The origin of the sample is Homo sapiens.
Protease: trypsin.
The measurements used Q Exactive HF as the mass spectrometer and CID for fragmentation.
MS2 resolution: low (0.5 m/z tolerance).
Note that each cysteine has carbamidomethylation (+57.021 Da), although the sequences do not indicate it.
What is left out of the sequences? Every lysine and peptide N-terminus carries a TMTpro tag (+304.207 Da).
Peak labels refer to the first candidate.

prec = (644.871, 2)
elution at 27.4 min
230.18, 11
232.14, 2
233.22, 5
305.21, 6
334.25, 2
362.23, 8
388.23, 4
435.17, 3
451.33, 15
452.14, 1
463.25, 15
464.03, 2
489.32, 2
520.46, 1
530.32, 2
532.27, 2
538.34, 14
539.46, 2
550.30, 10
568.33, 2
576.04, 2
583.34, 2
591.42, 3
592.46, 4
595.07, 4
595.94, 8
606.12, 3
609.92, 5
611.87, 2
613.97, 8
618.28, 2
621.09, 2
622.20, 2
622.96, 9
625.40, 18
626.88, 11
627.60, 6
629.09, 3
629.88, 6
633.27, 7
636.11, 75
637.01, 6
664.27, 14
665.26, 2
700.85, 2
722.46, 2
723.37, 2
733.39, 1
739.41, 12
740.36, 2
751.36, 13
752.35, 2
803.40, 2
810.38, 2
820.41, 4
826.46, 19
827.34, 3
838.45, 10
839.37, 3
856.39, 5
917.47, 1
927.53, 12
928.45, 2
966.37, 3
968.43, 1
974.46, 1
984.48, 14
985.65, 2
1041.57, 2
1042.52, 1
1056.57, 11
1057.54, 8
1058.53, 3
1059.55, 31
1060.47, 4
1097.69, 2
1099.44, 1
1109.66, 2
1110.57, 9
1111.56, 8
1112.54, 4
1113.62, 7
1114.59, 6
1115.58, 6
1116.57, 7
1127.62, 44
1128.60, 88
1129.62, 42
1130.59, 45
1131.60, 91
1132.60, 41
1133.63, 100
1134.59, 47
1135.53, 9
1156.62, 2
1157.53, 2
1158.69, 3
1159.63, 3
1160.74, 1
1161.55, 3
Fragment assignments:
451.33	y1
538.34	y2
625.40	y3
739.41	y4
826.46	y5
927.53	y6
362.23	b1
463.25	b2
550.30	b3
664.27	b4
751.36	b5
838.45	b6
820.41	b6-H2O
334.25	a1
636.11	p-H2O++
452.14	y1 M+1
539.46	y2 M+1
665.26	b4 M+1
740.36	y4 M+1
752.35	b5 M+1
827.34	y5 M+1
839.37	b6 M+1
928.45	y6 M+1
Ranked matches: {"GTSNSSK": 0.99}
PTMs: only the fixed ones; Chemical formula: C41[13C]14H95N11[15N]4O19; Theoretical neutral mass: 1287.7280 Da; Matched intensity: 24%; Cleavages seen: 6 of 6; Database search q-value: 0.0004; Source protein: Zinc finger protein 609 (ZNF609, O15014); Location: 394-400; Organism: Homo sapiens; Observed mass: 1287.727 Da; Order not shown by the fragments: none